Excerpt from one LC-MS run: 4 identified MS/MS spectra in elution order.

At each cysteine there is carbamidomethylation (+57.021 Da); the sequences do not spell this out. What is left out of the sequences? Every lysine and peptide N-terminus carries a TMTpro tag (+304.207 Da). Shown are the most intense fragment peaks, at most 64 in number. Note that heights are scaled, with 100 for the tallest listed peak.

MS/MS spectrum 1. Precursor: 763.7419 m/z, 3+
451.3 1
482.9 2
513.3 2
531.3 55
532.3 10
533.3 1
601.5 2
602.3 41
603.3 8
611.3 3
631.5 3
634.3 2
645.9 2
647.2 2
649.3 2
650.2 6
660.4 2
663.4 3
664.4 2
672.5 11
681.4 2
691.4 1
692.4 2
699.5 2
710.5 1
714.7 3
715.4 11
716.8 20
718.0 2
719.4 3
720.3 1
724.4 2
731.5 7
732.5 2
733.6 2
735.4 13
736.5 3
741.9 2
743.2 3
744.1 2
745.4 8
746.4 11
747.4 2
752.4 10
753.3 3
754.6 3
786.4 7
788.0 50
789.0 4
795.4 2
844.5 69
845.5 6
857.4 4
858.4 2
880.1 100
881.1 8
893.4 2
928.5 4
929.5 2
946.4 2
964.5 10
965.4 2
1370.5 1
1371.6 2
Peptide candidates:
* SGASGASAAPAASAAAALAPSATR - 0.90
Modifications: only the fixed ones; Molecular formula: C89[13C]7H162N28[15N]2O34; Source protein: Centromere protein V (CENPV, Q7Z7K6); Measured neutral mass: 2288.204 Da
Peak assignments: 880.1 [b19++] | 844.5 [b18++] | 531.3 [y5] | 788.0 [b17++] | 602.3 [y6] | 716.8 [b15++] | 735.4 [b6] | 715.4 [y7] | 672.5 [b14-H2O++] | 964.5 [b9] | 532.3 [y5 iso1] | 752.4 [b16++] | 603.3 [y6 iso1] | 786.4 [y8] | 857.4 [y9] | 928.5 [y10] | 663.4 [y15++] | 736.5 [b6 iso1] | 681.4 [b14++] | 645.9 [b13++] | 965.4 [b9 iso1] | 664.4 [b5] | 858.4 [y9 iso1] | 929.5 [y10 iso1]

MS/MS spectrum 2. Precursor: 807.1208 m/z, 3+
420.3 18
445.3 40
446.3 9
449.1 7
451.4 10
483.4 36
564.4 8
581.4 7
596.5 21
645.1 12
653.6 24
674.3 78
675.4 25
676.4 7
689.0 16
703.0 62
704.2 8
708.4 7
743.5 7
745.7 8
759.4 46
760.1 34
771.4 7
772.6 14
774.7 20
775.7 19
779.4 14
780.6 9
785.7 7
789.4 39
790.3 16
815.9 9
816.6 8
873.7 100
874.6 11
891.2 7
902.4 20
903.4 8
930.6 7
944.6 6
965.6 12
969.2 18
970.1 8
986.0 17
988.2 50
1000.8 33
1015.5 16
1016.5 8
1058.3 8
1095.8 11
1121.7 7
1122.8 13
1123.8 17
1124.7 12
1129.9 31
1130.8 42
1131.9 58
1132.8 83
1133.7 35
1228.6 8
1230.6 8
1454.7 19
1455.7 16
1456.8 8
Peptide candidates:
* DLKPENVLLDNDGNVR - 0.99
Modifications: only the fixed ones; Molecular formula: C92[13C]14H177N25[15N]4O34; Source protein: Rhodopsin kinase GRK1 (GRK1, Q15835); Measured neutral mass: 2418.341 Da
Peak assignments: 873.7 [b10++] | 674.3 [y6] | 703.0 [b7++] | 988.2 [b12++] | 759.4 [b8++] | 445.3 [y4] | 789.4 [y7] | 483.4 [b3++] | 1000.8 [y15++] | 675.4 [y6 iso1] | 653.6 [b6++] | 596.5 [b5++] | 902.4 [y8] | 1454.7 [y13] | 420.3 [b1] | 1015.5 [y9] | 1455.7 [y13 iso1] | 790.3 [y7 iso1] | 965.6 [b3] | 815.9 [b9++] | 446.3 [y4 iso1] | 903.4 [y8 iso1] | 1228.6 [y11] | 771.4 [y7-H2O] | 930.6 [b11++]

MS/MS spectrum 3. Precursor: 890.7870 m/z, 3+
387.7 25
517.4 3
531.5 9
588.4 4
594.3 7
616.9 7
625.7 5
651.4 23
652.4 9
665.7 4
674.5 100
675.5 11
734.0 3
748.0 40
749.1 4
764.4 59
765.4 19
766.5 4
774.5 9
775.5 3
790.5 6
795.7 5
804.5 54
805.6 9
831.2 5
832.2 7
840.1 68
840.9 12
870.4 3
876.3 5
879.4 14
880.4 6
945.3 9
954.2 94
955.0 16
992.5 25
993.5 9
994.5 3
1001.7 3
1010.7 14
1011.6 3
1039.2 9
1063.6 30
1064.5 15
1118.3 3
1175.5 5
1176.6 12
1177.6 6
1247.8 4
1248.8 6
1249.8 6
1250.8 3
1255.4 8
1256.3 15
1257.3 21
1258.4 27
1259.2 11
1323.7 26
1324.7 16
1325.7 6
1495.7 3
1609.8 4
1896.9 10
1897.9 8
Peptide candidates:
* RTPDGTENGDFLALDLGGTNFR - 0.99
Modifications: only the fixed ones; Molecular formula: C109[13C]7H181N31[15N]2O39; Source protein: Hexokinase-1 (HK1, P19367); Measured neutral mass: 2669.339 Da
Peak assignments: 674.5 [b10++] | 954.2 [b15++] | 840.1 [b13++] | 764.4 [y7] | 804.5 [b12++] | 748.0 [b11++] | 1063.6 [y10] | 1323.7 [y12] | 992.5 [y9] | 387.7 [b4++] | 651.4 [y6] | 765.4 [y7 iso1] | 1324.7 [y12 iso1] | 1064.5 [y10 iso1] | 879.4 [y8] | 1010.7 [b16++] | 1176.6 [y11] | 1896.9 [y18] | 1039.2 [b17++] | 993.5 [y9 iso1] | 945.3 [b15-H2O++] | 531.5 [b7++] | 774.5 [b4] | 652.4 [y6 iso1] | 1897.9 [y18 iso1] | 594.3 [y5] | 616.9 [b9++] | 1177.6 [y11 iso1] | 1248.8 [b21++] | 880.4 [y8 iso1] | 1609.8 [y15] | 588.4 [b8++] | 775.5 [b4 iso1] | 1001.7 [b16-H2O++] | 1495.7 [y14] | 1118.3 [b19++]

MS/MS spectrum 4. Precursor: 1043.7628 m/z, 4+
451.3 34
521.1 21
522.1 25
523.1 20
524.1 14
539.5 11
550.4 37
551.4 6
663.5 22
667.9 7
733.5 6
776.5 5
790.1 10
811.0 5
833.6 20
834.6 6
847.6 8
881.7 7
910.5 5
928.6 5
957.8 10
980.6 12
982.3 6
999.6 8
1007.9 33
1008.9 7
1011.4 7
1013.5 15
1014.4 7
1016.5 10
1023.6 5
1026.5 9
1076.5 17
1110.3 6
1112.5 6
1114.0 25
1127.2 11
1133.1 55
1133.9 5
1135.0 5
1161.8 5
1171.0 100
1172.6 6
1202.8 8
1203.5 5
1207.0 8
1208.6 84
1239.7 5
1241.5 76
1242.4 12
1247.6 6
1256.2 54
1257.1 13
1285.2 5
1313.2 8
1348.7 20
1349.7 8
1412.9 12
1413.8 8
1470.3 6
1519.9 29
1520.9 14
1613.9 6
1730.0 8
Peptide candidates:
* GTGCEPEEAVMIGDDCRDDVGGAQDVGMLGILVK - 0.90
Modifications: only the fixed ones; Molecular formula: C161[13C]14H289N43[15N]4O61S4; Source protein: Haloacid dehalogenase-like hydrolase domain-containing protein 2 (HDHD2, Q9H0R4); Measured neutral mass: 4171.022 Da
Peak assignments: 1256.2 [b20++] | 550.4 [y2] | 451.3 [y1] | 1519.9 [b26++] | 663.5 [y3] | 1348.7 [b23++] | 833.6 [y5] | 1013.5 [b16++] | 1412.9 [b24++] | 539.5 [y7++] | 790.1 [b12++] | 1313.2 [b22++] | 1207.0 [b19++] | 1202.8 [y20-H2O++] | 667.9 [b10++] | 834.6 [y5 iso1] | 1470.3 [b25++] | 551.4 [y2 iso1] | 1613.9 [b28++] | 928.6 [y6-H2O] | 776.5 [y4]

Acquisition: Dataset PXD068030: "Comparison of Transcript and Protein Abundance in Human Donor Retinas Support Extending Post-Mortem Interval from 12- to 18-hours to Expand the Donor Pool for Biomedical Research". Organism of origin: Homo sapiens. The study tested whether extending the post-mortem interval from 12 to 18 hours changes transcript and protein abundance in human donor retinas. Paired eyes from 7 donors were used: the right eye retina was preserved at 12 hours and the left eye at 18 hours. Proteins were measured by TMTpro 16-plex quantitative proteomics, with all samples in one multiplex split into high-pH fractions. Sample details: material: retina (macular punch inferior to fovea); mixed in multiplex: post-mortem interval 12 h and 18 h, 7 donors; fraction: high pH fraction 23% acetonitrile. Peptides were produced with trypsin as the protease. The spectra come from Orbitrap Eclipse, and fragmentation was by CID. Expect fragment mass errors of up to 0.5 m/z.